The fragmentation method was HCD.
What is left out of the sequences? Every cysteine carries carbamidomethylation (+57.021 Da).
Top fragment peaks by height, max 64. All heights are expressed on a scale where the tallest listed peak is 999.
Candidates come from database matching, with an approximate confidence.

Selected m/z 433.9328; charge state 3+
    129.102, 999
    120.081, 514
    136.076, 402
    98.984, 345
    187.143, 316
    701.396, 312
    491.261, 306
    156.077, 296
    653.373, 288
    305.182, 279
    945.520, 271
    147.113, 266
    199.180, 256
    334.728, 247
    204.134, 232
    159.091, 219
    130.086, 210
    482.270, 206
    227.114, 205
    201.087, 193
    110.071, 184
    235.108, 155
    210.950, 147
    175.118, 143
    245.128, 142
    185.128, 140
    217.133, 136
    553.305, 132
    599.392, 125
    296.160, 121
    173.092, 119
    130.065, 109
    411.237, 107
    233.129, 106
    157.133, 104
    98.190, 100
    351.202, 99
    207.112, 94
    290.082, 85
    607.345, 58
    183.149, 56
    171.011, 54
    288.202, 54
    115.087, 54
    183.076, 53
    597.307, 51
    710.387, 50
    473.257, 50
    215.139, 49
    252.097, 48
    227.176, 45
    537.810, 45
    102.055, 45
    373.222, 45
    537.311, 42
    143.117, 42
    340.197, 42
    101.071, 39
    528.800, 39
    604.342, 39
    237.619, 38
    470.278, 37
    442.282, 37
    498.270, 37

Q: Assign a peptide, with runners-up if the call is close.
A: ILKPFPLWTGK
Confidence in the match: 0.99
Alternatives: n/a

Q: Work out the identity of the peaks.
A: 120.081 F immonium | 129.102 y(1)-H2O | 130.086 y(1)-NH3 | 147.113 y(1) | 159.091 W immonium | 199.180 a(2) | 204.134 y(2) | 227.176 b(2) | 237.619 y(4)-NH3^2+ | 305.182 y(3) | 351.202 y(6)^2+ | 373.222 internal KPF | 470.278 internal KPFP | 491.261 y(4) | 498.270 internal PLWT | 528.800 y(9)-NH3^2+ | 537.311 y(9)^2+ | 537.810 y(9)^2+ M+1 | 599.392 b(5) | 604.342 y(5) | 701.396 y(6) | 945.520 y(8)

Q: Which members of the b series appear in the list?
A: b2 and b5.

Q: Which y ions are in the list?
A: y1, y2, y3, y4, y5, y6, y8 and y9.

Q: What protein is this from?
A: DNA-directed RNA polymerase I subunit RPA1 (POLR1A, O95602), residues 675 to 685.